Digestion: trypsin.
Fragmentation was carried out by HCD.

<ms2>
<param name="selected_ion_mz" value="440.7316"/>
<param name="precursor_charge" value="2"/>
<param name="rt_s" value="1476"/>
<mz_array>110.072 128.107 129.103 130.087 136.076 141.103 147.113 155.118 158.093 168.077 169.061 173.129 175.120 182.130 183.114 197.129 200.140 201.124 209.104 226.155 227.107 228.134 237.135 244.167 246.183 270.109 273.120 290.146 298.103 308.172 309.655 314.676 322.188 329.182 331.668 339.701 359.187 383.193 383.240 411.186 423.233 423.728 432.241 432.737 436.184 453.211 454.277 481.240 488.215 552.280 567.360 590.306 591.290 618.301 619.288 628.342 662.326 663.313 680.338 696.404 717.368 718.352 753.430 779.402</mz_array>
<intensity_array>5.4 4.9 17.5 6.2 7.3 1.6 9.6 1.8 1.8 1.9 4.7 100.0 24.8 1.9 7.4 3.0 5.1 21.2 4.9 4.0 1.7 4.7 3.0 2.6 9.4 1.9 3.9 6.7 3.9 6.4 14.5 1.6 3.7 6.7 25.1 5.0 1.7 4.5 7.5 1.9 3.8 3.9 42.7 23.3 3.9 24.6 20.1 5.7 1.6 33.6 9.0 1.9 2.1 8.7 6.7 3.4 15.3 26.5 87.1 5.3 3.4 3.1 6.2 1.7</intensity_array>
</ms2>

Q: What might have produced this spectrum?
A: TVQVYDR
Match confidence: 0.99

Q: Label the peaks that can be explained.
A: a(2) = 173.129, y(5) = 680.338, y(4) = 552.280, y(5)-NH3 = 663.313, y(5)-H2O++ = 331.668, y(1) = 175.120, y(3) = 453.211, b(2) = 201.124, y(5)-H2O = 662.326, b(2)-H2O = 183.114, imm Y = 136.076, y(2) = 290.146, b(3) = 329.182, internal VQ-CO = 200.140, internal VQ = 228.134, y(3)-NH3 = 436.184, y(2)-NH3 = 273.120, y(1)-NH3 = 158.093, y(6) = 779.402

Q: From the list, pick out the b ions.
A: b2 and b3.

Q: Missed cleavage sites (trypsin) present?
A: None present.

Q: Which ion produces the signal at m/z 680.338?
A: m/z 680.338 is labelled y(5), which refers to the last 5 residues (QVYDR), charge 1+.